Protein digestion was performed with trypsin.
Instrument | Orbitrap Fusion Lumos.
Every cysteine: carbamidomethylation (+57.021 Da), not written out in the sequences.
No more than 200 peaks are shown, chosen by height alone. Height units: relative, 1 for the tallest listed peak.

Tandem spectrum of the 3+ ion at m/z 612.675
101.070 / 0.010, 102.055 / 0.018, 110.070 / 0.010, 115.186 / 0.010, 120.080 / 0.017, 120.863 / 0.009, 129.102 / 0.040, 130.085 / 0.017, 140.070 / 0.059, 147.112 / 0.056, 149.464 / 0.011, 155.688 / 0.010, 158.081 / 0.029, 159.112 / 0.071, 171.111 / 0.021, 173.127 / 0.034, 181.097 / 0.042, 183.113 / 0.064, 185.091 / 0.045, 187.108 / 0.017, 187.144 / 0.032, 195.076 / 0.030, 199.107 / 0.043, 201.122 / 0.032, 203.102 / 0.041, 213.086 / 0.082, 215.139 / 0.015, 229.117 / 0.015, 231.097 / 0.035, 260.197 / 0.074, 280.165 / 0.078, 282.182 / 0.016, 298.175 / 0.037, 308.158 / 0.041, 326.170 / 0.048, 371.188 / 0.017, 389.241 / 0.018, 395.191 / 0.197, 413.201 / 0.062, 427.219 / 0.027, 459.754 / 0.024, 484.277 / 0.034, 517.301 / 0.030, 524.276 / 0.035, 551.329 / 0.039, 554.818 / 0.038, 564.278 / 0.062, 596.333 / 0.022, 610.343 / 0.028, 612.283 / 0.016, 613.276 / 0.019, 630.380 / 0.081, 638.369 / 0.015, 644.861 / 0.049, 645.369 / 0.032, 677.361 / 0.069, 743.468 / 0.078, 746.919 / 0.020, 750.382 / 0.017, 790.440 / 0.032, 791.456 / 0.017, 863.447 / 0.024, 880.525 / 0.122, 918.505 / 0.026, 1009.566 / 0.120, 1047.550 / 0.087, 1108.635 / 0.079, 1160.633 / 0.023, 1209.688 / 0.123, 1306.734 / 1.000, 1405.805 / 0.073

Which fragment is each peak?
* 147.112 = y1+
* 260.197 = y2+
* 389.241 = y3+
* 517.301 = y4+
* 630.380 = y5+
* 743.468 = y6+
* 880.525 = y7+
* 1009.566 = y8+
* 1108.635 = y9+
* 554.818 = y9++
* 1209.688 = y10+
* 1306.734 = y11+
* 1405.805 = y12+
* 746.919 = y13++
* 231.097 = b2+
* 129.102 = y1-H2O+
* 130.085 = y1-NH3+
* 596.333 = y10-H2O++
* 644.861 = y11-H2O++
* 213.086 = b2-H2O+
* 326.170 = b3-H2O+
* 413.201 = b4-H2O+
* 102.055 = a1+
* 203.102 = a2+
* 918.505 = p++
* 159.112 = int SV-CO
* 171.111 = int PT-CO
* 173.127 = int LS-CO
* 181.097 = int PT-H2O
* 183.113 = int LS-H2O
* 187.108 = int SV
* 187.144 = int TL-CO
* 199.107 = int PT
* 201.122 = int LS
* 215.139 = int TL
* 229.117 = int VE
* 280.165 = int VPT-H2O
* 298.175 = int VPT
* 427.219 = int PTVE
* 484.277 = int IIQE
* 564.278 = int PTVEH
* 677.361 = int PTVEHI
* 101.070 = imm. Q
* 110.070 = imm. H
* 645.369 = y11-H2O++ M+1

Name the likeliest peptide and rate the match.
ETLSVPTVEHIIQELK
Estimated confidence: confident

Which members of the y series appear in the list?
y1, y2, y3, y4, y5, y6, y7, y8, y9, y10, y11, y12 and y13.

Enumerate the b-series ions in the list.
b2.

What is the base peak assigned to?
m/z 1306.734 corresponds to y11+, i.e. the last 11 residues (PTVEHIIQELK), charge 1+.